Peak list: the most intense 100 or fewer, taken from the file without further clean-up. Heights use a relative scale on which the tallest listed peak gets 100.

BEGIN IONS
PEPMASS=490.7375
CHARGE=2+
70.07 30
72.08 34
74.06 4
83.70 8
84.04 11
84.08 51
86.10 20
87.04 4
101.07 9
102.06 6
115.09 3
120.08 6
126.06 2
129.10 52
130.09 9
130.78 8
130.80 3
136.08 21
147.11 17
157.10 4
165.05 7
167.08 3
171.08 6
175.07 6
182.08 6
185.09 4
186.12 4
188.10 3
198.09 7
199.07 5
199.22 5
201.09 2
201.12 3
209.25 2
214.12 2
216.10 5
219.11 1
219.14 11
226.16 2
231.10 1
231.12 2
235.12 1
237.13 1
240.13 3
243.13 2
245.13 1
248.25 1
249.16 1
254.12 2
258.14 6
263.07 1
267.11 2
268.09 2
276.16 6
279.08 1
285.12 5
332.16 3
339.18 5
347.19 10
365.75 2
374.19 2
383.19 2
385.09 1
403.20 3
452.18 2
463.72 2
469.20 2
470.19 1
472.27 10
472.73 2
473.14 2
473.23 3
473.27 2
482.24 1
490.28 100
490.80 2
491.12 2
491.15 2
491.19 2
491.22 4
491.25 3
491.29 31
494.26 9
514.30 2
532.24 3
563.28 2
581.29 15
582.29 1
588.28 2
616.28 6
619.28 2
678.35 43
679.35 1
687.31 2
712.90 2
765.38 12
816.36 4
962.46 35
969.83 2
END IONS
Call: QSSPSFAEK
Chance of being right: 0.99
PTMs: none
Theoretical neutral mass: 979.4611 Da
Explained intensity: 45%
Source protein: Integrator complex subunit 4 (INTS4, Q96HW7)
Protein positions: 403-411
Organism: Homo sapiens
Order not fixed by the main ion series: Q1-S2
Interpreted peaks: 147.11: y1 +K, 276.16: y2 +E, 347.19: y3 +A, 494.26: y4 +F, 581.29: y5 +S, 678.35: y6 +P, 765.38: y7 +S, 383.19: y7²⁺, 216.10: b2 +QS, 129.10: y1-H2O, 130.09: y1-NH3, 258.14: y2-H2O, 563.28: y5-H2O, 374.19: y7-H2O²⁺, 198.09: b2-H2O, 199.07: b2-NH3, 285.12: b3-H2O, 469.20: b5-H2O, 470.19: b5-NH3, 616.28: b6-H2O, 687.31: b7-H2O, 816.36: b8-H2O, 101.07: a1, 188.10: a2, 332.16: int PSF, 403.20: int PSFA, 532.24: int PSFAE, 70.07: immonium P, 84.04: immonium E-H2O, 84.08: immonium K-NH3, 102.06: immonium E, 120.08: immonium F, 582.29: y5 iso1, 679.35: y6 iso1

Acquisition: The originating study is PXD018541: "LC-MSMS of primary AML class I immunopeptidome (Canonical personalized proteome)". Sample from Homo sapiens. Conditions of this sample: material: leukemic blasts; clinical group: acute myeloid leukemia; extract: MHC class I peptides. Note that the peptides were measured with no protease digestion. These spectra were measured on Q Exactive HF.